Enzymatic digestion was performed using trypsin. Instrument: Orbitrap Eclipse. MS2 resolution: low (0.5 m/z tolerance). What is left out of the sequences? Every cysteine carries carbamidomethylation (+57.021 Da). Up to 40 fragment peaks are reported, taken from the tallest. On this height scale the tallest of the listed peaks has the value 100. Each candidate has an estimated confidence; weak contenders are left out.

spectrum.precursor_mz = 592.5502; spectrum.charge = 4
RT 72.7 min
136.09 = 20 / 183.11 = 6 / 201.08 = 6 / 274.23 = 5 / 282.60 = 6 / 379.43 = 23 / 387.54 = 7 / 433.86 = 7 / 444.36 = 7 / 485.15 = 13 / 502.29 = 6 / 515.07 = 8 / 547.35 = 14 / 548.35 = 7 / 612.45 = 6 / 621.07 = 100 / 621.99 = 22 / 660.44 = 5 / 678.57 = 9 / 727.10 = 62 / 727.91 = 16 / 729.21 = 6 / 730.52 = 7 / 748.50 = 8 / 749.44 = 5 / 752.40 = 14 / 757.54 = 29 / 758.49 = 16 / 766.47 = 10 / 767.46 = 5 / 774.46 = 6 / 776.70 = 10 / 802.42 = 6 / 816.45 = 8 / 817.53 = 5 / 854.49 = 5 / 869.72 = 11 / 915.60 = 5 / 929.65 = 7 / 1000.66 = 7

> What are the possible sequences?
ICLDKWVPDPDRAPSDDVLR
Conf.: 99%

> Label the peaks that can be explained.
274.23 [b2] | 485.15 [y13³⁺] | 515.07 [y9²⁺] | 621.07 [y11²⁺] | 678.57 [y12²⁺] | 727.10 [y13²⁺] | 748.50 [b12²⁺] | 752.40 [y19³⁺] | 776.70 [y14²⁺] | 816.45 [b6] | 817.53 [b6 M+1] | 869.72 [y15²⁺] | 915.60 [b7]